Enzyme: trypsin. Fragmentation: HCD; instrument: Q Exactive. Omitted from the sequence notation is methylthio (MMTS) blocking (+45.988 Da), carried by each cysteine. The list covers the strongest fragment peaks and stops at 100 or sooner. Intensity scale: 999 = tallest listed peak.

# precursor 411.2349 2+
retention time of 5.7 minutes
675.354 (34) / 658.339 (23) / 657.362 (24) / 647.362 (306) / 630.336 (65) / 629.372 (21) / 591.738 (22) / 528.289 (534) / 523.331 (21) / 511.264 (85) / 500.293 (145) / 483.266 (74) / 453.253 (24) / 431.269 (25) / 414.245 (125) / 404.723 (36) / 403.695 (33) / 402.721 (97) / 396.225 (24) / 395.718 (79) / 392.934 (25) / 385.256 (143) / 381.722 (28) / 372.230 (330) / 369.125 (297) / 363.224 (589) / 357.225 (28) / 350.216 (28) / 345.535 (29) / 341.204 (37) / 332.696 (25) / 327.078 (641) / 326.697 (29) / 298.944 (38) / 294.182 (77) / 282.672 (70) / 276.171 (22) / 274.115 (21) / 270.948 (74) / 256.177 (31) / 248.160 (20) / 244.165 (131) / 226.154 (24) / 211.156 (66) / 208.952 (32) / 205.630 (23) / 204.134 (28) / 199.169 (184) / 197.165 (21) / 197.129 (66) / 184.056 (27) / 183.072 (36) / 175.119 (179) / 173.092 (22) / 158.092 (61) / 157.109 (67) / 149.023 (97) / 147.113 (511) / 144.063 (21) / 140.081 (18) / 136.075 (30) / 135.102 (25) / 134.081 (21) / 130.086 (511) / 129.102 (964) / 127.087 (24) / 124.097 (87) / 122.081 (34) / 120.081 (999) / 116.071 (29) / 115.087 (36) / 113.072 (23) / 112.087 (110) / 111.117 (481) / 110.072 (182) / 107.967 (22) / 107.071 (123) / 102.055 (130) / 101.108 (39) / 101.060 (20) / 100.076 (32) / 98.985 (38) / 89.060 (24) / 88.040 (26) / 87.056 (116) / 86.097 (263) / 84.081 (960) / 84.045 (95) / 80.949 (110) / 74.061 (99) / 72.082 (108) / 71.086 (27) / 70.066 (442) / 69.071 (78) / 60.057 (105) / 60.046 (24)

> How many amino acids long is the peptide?
A total of 7 residues.

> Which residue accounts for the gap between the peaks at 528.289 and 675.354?
It works out to 147.065, which fits phenylalanine (F) (residue mass 147.068).

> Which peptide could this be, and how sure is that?
RVTGNFK
Match probability: 0.95

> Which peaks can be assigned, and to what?
- imm V, 72.082
- imm T, 74.061
- imm K-NH3, 84.081
- imm N, 87.056
- imm K, 101.108
- imm R-NH3, 112.087
- imm F, 120.081
- y1-H2O, 129.102
- y1-NH3, 130.086
- y1, 147.113
- b2, 256.177
- y2-H2O, 276.171
- y2, 294.182
- b3, 357.225
- parent-NH3^2, 402.721
- b4, 414.245
- a5, 500.293
- b5-NH3, 511.264
- b5, 528.289
- a6, 647.362
- b6, 675.354

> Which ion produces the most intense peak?
The peak at m/z 120.081 is assigned to imm F, which represents the immonium ion of phenylalanine.

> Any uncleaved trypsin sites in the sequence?
The missed-cleavage count is 1, with no cut after R1.

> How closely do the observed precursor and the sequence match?
The theoretical m/z is 411.2350, which gives an error of -0.4 ppm.